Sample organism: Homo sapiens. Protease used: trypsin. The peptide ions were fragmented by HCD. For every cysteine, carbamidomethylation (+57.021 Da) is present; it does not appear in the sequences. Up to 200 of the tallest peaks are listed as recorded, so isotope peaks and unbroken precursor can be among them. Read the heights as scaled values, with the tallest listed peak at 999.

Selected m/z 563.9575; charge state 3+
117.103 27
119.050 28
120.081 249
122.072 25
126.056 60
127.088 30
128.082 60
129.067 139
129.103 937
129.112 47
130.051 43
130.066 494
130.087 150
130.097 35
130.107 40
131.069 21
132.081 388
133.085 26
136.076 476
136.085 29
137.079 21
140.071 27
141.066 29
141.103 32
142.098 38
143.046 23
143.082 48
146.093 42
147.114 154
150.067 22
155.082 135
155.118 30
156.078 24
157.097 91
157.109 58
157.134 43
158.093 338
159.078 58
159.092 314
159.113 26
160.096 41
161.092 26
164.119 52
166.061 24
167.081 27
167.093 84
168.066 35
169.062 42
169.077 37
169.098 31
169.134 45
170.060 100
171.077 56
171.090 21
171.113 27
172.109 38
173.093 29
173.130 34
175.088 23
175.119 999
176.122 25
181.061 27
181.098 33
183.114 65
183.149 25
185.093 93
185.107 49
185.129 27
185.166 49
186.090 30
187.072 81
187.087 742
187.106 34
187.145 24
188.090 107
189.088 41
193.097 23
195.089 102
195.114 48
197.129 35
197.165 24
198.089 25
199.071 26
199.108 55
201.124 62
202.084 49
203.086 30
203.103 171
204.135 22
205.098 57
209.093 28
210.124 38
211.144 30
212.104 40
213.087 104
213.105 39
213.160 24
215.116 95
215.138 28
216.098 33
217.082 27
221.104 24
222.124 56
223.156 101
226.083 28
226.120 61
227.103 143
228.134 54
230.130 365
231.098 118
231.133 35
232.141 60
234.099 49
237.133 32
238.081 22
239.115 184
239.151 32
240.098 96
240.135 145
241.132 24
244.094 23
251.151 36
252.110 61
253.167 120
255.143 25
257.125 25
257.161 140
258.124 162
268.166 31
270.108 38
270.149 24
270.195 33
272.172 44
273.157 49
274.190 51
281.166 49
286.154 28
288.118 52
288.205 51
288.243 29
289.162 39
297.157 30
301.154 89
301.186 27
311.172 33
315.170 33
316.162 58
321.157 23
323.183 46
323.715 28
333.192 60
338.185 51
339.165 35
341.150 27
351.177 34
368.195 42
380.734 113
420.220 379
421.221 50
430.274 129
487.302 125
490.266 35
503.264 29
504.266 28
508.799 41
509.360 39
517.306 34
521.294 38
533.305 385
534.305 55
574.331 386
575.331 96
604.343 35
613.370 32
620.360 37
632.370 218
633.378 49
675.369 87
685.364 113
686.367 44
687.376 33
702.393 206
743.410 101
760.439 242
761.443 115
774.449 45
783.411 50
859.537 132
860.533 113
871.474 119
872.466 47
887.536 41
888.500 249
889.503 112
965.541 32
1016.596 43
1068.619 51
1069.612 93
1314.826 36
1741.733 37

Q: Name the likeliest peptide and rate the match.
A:
1. AWTEGEKQQVLSTGR (0.99)

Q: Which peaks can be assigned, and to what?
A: y1 at 175.119; y2 at 232.141; y3 at 333.192; y4 at 420.220; y5 at 533.305; y6 at 632.370; y7 at 760.439; y8 at 888.500; y9 at 1016.596; y9^2 at 508.799; b2 at 258.124; y1-H2O at 157.109; y1-NH3 at 158.093; y2-NH3 at 215.116; y3-NH3 at 316.162; y7-NH3 at 743.410; y8-NH3 at 871.474; a2 at 230.130; internal TEG-H2O at 270.108; internal TEG at 288.118; immonium W at 159.092; immonium W 13C at 160.096; y1 13C at 176.122; a2 13C at 231.133; y4 13C at 421.221; y5 13C at 534.305; y6 13C at 633.378; y7 13C at 761.443; y8 13C at 889.503

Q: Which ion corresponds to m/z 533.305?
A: Peak at m/z 533.305, assigned y5: the last 5 residues (LSTGR), charge 1+.

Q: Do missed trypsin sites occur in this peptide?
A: 1 left uncut: after K7.

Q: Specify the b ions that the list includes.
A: b2.